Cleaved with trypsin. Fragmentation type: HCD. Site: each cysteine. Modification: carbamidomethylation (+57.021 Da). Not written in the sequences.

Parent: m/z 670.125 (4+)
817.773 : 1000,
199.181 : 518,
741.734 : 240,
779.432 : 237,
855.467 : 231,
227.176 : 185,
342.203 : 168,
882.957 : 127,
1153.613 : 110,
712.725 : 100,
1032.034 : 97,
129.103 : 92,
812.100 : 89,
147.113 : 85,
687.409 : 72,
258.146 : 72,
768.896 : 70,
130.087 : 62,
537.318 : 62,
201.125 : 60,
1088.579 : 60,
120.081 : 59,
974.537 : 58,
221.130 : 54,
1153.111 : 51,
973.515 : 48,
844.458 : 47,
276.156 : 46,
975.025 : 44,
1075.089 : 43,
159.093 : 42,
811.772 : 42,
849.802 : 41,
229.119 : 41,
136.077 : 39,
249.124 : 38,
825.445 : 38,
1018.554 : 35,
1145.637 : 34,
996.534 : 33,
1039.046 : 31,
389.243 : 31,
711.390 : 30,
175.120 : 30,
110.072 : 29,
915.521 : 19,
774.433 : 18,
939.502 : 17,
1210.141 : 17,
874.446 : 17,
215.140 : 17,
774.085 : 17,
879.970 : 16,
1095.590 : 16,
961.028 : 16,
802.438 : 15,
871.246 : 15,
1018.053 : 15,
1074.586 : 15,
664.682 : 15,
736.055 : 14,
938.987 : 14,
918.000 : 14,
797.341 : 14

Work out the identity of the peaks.
147.113 = y1; 276.156 = y2; 389.243 = y3; 687.409 = y7; 802.438 = y8; 915.521 = y9; 712.725 = y20 3+; 741.734 = y21 3+; 779.432 = y22 3+; 817.773 = y23 3+; 855.467 = y24 3+; 227.176 = b2; 342.203 = b3; 129.103 = y1-H2O; 130.087 = y1-NH3; 258.146 = y2-H2O; 199.181 = a2; 201.125 = int(LS); 215.140 = int(TL); 229.119 = int(LD); 110.072 = immonium H

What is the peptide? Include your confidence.
LLDLSSNTLRALGRHDLDGLGALEK
Confidence: 99%
Could also be: none